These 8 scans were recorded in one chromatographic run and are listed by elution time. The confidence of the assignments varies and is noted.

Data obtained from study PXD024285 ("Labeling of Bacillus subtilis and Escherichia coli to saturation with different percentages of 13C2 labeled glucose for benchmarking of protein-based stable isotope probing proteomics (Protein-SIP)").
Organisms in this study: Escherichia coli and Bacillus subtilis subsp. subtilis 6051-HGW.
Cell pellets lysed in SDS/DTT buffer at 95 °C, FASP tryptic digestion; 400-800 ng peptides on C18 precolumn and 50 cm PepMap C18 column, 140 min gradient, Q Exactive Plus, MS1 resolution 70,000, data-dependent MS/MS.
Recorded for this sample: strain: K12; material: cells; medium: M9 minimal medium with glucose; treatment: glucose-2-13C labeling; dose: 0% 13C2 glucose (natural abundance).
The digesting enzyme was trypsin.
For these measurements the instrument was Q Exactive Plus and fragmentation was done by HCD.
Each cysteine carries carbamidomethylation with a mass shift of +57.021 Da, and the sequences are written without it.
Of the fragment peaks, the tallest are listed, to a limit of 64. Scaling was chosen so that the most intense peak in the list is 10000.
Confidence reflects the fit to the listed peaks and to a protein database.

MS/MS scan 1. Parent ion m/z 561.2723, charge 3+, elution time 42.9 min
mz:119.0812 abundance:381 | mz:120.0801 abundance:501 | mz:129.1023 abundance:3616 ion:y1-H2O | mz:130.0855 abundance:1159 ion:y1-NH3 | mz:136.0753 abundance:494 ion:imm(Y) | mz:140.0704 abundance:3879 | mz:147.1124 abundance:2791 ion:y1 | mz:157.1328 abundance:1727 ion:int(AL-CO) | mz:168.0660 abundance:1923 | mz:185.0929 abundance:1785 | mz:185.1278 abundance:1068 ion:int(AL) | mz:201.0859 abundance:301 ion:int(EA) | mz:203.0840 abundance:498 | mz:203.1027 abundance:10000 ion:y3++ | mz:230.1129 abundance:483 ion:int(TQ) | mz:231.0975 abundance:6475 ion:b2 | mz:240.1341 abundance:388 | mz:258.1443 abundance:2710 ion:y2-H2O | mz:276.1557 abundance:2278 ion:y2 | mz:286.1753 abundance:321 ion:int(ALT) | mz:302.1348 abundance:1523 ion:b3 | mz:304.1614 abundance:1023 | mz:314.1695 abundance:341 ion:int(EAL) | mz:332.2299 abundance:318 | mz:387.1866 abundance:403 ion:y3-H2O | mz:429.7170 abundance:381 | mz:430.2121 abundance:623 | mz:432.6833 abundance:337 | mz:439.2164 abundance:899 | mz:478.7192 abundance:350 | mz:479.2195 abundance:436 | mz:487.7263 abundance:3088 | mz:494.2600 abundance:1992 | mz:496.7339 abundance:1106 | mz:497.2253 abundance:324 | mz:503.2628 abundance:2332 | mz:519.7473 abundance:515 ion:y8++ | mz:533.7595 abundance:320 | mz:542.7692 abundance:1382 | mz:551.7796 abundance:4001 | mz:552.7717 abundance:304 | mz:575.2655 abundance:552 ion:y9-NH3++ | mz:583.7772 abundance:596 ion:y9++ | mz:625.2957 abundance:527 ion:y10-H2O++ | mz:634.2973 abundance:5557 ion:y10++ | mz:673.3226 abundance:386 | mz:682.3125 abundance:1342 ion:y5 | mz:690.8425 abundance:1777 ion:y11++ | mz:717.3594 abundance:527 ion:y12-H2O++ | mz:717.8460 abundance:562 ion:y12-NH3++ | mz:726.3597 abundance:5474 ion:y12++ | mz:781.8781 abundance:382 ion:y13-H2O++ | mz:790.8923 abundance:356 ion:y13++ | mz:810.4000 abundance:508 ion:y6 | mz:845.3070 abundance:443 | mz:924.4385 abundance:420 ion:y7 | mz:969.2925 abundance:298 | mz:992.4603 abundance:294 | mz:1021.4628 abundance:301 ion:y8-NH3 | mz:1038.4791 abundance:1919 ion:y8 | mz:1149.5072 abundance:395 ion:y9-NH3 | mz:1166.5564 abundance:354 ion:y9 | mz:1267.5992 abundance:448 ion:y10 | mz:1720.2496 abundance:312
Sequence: TEALTQNNKYNEEK (confidence 0.99)

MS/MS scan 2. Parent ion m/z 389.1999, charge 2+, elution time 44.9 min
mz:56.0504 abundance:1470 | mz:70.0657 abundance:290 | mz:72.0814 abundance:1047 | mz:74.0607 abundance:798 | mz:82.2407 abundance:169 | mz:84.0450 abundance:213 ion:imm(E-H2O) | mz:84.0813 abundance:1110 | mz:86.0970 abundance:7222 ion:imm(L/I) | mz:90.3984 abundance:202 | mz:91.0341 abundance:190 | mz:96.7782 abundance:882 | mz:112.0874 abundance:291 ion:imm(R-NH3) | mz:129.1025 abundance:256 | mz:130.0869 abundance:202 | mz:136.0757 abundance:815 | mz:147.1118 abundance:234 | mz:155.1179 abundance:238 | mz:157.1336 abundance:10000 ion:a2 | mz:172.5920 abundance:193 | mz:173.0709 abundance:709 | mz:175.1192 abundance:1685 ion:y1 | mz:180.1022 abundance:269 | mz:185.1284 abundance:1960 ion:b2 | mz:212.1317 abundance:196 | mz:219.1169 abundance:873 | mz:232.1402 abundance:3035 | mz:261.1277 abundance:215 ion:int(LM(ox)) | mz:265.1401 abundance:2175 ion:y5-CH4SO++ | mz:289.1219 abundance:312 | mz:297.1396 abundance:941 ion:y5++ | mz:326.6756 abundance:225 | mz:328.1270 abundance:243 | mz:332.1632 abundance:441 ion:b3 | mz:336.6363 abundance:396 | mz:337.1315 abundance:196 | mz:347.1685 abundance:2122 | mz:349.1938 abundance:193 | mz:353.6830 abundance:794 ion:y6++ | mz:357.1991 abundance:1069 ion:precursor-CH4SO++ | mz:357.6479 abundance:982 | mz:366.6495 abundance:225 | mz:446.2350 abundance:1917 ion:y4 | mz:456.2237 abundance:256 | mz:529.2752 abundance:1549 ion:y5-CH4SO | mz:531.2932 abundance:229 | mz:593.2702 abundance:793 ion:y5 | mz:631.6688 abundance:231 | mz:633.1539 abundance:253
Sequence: ALM(ox)AEAR (confidence 0.90)

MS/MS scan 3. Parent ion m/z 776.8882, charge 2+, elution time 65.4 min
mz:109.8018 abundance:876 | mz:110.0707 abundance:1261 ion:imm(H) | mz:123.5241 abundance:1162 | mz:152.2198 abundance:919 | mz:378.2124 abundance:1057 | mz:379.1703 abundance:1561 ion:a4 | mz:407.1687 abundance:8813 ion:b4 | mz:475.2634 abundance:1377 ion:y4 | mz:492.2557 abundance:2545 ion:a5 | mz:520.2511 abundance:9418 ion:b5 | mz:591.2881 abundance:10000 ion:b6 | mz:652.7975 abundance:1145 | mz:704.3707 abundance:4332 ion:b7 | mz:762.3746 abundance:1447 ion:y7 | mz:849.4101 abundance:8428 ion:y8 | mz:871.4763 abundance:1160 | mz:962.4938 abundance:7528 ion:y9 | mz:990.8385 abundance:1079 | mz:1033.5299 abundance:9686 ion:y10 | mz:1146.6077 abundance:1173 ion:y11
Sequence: (pyro)-QASHLALSASETAQR (confidence 0.90)

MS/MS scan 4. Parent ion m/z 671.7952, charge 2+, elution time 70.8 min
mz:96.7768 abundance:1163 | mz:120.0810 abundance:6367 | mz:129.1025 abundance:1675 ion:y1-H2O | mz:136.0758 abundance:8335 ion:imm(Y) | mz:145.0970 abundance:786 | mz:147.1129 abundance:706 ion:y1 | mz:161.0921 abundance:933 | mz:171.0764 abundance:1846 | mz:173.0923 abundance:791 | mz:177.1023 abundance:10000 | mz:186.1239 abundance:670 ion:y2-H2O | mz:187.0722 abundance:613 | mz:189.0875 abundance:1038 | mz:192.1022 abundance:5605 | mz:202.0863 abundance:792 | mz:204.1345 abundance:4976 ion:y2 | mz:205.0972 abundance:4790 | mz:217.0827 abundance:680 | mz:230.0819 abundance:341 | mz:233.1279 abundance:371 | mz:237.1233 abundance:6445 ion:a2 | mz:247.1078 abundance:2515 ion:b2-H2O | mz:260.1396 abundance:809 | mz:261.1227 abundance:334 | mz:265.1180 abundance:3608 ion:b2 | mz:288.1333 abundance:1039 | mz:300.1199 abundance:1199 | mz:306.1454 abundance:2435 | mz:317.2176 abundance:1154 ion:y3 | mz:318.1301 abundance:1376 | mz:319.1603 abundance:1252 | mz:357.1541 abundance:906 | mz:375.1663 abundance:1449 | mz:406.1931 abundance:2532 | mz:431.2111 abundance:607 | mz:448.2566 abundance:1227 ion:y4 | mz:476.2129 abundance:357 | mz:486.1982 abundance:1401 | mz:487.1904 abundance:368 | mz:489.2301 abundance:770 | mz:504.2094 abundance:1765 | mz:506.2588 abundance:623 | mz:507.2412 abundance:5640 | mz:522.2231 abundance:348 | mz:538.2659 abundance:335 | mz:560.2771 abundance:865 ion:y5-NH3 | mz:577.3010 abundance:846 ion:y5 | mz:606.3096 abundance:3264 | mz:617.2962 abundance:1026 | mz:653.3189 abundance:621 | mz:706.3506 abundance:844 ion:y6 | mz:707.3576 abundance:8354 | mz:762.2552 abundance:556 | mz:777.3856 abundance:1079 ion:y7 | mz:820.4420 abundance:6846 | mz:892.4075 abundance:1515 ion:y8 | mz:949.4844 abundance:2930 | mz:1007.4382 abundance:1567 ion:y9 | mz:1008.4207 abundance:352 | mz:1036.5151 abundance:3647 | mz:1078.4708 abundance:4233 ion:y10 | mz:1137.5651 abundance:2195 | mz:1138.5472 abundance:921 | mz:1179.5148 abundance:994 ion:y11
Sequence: YTADDAEEMIGK (confidence 0.99)

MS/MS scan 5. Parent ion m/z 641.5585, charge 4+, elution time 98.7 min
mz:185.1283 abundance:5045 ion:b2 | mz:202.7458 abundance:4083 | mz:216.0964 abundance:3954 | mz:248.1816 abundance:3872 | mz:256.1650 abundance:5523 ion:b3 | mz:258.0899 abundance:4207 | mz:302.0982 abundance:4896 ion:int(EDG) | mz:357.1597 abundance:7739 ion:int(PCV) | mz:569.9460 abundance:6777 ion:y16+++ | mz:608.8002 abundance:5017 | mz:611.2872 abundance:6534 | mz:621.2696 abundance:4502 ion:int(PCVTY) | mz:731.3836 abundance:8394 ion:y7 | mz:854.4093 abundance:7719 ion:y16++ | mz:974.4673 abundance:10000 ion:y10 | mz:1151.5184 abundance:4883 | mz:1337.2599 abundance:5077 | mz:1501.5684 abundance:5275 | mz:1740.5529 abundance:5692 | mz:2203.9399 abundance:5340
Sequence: IAAVAEDGEPCVTYIGADGAGHYVK (confidence 0.60)

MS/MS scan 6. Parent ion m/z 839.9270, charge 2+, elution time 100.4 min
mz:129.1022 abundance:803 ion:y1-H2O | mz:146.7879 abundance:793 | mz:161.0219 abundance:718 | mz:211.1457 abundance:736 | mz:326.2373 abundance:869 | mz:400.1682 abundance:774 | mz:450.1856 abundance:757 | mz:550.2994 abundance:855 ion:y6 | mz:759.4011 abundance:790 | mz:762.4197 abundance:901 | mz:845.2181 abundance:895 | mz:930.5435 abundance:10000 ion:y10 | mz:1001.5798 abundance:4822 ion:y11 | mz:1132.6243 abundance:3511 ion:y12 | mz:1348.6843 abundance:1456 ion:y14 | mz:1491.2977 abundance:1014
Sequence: ATGTSEMAPALVAAFGGK (confidence 0.90)

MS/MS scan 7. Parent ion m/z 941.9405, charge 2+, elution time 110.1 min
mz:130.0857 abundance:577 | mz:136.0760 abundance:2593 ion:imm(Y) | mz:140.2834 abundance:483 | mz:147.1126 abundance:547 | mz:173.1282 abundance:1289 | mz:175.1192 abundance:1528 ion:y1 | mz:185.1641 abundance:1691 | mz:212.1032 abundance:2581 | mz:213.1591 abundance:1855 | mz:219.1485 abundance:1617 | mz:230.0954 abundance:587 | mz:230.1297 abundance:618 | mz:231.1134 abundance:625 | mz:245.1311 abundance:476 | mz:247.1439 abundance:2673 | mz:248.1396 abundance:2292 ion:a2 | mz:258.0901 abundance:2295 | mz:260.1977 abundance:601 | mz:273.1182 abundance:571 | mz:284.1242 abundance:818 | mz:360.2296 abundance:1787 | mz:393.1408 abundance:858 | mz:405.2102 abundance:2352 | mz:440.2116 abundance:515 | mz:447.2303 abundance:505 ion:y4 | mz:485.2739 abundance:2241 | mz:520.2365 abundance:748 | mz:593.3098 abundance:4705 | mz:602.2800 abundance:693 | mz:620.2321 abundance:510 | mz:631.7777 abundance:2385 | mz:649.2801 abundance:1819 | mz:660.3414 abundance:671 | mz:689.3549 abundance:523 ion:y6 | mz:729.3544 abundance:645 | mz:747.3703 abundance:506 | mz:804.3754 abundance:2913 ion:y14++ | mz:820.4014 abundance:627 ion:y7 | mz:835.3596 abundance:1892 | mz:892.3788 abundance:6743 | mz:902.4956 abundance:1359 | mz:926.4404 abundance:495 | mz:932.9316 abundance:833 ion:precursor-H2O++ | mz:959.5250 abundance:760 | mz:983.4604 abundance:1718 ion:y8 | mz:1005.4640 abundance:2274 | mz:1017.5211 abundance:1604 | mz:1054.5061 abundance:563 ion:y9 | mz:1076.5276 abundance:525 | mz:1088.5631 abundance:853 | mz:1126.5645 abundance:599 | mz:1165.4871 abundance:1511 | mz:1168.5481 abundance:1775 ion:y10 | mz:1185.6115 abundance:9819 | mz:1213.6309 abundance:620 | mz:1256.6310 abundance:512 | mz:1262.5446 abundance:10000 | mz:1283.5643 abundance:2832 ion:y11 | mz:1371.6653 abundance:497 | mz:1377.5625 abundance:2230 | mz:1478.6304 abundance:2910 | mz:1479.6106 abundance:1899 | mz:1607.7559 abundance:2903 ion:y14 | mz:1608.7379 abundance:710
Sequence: QFPNIDNAYMELGTNR (confidence 0.99)
Probable co-eluting peptide: IVGSQPLTYGQSITDPCLGWEDTER (3+, m/z 941.44): b2 213.1591, y3 405.2102, b5 485.2739, y4 520.2365, y5 649.2801, y6 835.3596, y7 892.3788, b9 959.5250, y8 1005.4640, y9 1165.4871, y10 1262.5446, y12 1478.6304

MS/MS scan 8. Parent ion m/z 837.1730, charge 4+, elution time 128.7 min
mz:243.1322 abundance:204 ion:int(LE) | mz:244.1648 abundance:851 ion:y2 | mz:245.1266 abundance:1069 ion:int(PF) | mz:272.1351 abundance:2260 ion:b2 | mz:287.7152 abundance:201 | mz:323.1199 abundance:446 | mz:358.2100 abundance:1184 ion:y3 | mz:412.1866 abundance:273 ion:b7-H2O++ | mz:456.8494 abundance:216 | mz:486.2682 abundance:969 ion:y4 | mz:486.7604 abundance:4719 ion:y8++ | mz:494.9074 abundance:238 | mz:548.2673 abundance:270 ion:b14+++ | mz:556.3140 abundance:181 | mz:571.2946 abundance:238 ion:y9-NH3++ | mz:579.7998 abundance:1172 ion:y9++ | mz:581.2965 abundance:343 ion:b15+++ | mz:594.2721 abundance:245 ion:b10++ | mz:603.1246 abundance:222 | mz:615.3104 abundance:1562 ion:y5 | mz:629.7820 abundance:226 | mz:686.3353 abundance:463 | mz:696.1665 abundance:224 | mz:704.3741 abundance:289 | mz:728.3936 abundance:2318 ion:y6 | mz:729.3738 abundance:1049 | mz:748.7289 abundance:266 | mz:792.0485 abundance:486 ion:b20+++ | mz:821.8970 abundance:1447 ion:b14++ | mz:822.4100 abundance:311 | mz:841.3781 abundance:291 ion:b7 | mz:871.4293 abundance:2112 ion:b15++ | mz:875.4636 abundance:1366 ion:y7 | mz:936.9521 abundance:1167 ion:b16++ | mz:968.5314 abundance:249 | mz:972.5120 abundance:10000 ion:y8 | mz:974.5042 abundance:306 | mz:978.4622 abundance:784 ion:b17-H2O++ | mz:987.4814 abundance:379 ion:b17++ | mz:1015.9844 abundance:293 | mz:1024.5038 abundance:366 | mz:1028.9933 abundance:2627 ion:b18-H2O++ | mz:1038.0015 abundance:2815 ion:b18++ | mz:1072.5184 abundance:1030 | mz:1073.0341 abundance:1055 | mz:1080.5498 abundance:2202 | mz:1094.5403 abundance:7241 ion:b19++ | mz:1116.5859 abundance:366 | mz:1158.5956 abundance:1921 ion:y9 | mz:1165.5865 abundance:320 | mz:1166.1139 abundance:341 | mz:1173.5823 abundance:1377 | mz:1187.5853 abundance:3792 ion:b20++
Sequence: RDPNQTEFAQAVREVMTTLWPFLEQNPK (confidence 0.99)